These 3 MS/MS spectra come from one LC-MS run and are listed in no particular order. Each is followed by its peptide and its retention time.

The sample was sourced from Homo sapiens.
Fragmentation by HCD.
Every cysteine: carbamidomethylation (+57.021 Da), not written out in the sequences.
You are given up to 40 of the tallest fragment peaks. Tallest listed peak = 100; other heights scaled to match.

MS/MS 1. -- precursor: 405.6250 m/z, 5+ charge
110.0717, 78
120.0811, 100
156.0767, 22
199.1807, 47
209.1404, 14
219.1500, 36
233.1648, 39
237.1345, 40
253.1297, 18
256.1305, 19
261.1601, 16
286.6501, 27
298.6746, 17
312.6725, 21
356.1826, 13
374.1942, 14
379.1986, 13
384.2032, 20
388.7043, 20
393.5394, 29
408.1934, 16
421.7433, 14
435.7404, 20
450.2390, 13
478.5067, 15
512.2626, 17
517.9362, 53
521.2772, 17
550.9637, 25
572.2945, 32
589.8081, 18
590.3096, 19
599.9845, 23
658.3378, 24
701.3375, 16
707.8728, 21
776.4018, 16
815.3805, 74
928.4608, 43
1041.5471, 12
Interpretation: LLFVHVHHLINEYRPH (confidence 99%)
Marked peaks: 110.0717: H immonium | 120.0811: F immonium | 156.0767: y1 | 199.1807: a2 | 209.1404: int VH-CO | 233.1648: int LF-CO | 237.1345: int VH | 253.1297: y2 | 261.1601: int LF | 286.6501: y4 2+ | 374.1942: int HVH | 384.2032: int FVH | 393.5394: y9 3+ | 408.1934: y6 2+ | 517.9362: y12 3+ | 521.2772: y8 2+ | 550.9637: y13 3+ | 572.2945: y4 | 589.8081: y9 2+ | 590.3096: y9 2+ M+1 | 599.9845: y14 3+ | 658.3378: y10 2+ | 701.3375: y5 | 707.8728: y11 2+ | 776.4018: y12 2+ | 815.3805: y6 | 928.4608: y7 | 1041.5471: y8
Retention time: 50.1 min

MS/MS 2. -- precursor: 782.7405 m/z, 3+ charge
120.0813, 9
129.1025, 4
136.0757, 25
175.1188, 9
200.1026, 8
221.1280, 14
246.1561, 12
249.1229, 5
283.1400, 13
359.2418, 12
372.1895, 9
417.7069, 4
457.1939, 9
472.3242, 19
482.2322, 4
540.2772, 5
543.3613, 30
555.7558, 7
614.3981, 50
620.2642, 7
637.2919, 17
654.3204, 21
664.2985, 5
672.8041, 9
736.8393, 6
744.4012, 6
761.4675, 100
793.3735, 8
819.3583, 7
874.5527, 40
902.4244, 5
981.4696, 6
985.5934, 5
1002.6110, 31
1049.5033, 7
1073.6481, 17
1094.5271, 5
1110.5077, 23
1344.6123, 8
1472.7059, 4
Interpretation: KDQPANPTEEYAQLFAALIAR (confidence 99%)
Marked peaks: 120.0813: F immonium | 136.0757: Y immonium | 175.1188: y1 | 200.1026: int AQ | 246.1561: y2 | 283.1400: int PAN | 359.2418: y3 | 372.1895: b3 | 417.7069: b8-H2O 2+ | 457.1939: int PTEE | 472.3242: y4 | 482.2322: b9-H2O 2+ | 540.2772: b5 | 543.3613: y5 | 555.7558: b10 2+ | 614.3981: y6 | 637.2919: b11 2+ | 654.3204: b6 | 664.2985: b12-NH3 2+ | 672.8041: b12 2+ | 736.8393: b13 2+ | 761.4675: y7 | 793.3735: b14 2+ | 874.5527: y8 | 902.4244: b16 2+ | 981.4696: b9 | 985.5934: y9-NH3 | 1002.6110: y9 | 1073.6481: y10 | 1110.5077: b10 | 1344.6123: b12
Retention time: 63.1 min

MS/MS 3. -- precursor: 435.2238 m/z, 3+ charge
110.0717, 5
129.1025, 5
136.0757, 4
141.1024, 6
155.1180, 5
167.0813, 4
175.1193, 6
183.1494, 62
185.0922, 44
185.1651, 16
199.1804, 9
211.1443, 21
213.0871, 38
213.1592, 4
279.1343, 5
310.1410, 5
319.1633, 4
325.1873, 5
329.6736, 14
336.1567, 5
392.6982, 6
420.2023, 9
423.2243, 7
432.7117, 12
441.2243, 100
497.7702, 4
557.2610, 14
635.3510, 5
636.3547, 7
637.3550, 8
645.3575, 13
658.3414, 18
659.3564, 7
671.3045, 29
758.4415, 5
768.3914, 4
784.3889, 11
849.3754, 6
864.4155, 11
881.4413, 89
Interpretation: PDPIPLNHNMR (confidence 99%)
Marked peaks: 110.0717: H immonium | 175.1193: y1 | 183.1494: int PI-CO | 185.0922: a2 | 211.1443: int PI | 213.0871: b2 | 279.1343: y4 2+ | 310.1410: b3 | 325.1873: int PLN | 336.1567: y5 2+ | 392.6982: y6 2+ | 420.2023: y3 | 423.2243: b4 | 432.7117: y7-NH3 2+ | 441.2243: y7 2+ | 497.7702: y8 2+ | 557.2610: y4 | 671.3045: y5 | 784.3889: y6 | 864.4155: y7-NH3 | 881.4413: y7
Retention time: 35.3 min